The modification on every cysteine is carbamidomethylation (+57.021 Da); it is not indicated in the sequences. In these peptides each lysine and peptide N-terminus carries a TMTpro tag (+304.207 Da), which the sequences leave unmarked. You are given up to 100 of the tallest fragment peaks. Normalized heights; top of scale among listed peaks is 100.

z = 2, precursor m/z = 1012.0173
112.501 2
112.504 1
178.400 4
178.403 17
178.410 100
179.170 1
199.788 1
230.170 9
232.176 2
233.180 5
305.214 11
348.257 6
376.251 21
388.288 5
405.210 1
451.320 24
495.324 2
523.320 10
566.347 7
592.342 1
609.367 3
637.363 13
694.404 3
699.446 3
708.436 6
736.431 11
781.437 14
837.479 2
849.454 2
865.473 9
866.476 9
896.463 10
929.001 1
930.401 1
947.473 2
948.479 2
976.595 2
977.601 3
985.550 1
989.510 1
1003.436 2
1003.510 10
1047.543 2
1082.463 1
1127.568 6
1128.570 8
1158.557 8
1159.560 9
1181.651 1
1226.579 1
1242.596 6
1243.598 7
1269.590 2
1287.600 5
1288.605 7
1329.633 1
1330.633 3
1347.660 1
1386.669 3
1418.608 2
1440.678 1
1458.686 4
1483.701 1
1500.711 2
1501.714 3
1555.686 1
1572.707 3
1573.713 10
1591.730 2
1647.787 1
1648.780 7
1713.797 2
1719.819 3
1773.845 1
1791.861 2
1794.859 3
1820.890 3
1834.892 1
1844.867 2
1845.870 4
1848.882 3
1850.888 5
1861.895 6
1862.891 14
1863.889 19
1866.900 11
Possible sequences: {"AFNVEFDDSQDK": "secure"}
Formula: C77[13C]14H137N17[15N]4O30; Theoretical neutral mass: 2022.0191 Da; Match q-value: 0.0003; Protein match: Carbonic anhydrase 2 (CA2, P00918); Organism: Homo sapiens; Observed mass: 2022.020 Da; Termini: one end was not made by the enzyme
Marked peaks:
* 451.320 = y(1)
* 376.251 = b(1)
* 781.437 = y(4)
* 637.363 = b(3)
* 305.214 = intact tag
* 736.431 = b(4)
* 1003.510 = precursor-NH3(2+)
* 523.320 = b(2)
* 896.463 = y(5)
* 866.476 = b(5) iso1
* 1159.560 = y(7) iso1
* 865.473 = b(5)
* 1128.570 = b(7) iso1
* 1158.557 = y(7)
* 1243.598 = b(8) iso1
* 1288.605 = y(8) iso1
* 566.347 = y(2)
* 1242.596 = b(8)
* 1127.568 = b(7)
* 348.257 = a(1)
* 708.436 = a(4)
* 1287.600 = y(8)
* 609.367 = a(3)
* 1572.707 = b(11)
* 1501.714 = y(10) iso1
* 694.404 = y(3)
* 1386.669 = y(9)
* 495.324 = a(2)
* 837.479 = a(5)
* 1500.711 = y(10)
* 1269.590 = y(8)-H2O
* 1647.787 = y(11)
* 1329.633 = b(9)
* 1555.686 = b(11)-NH3

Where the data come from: The biological source of the sample is Homo sapiens. The protease here was trypsin. How were the spectra acquired? On Orbitrap Fusion Lumos, using HCD.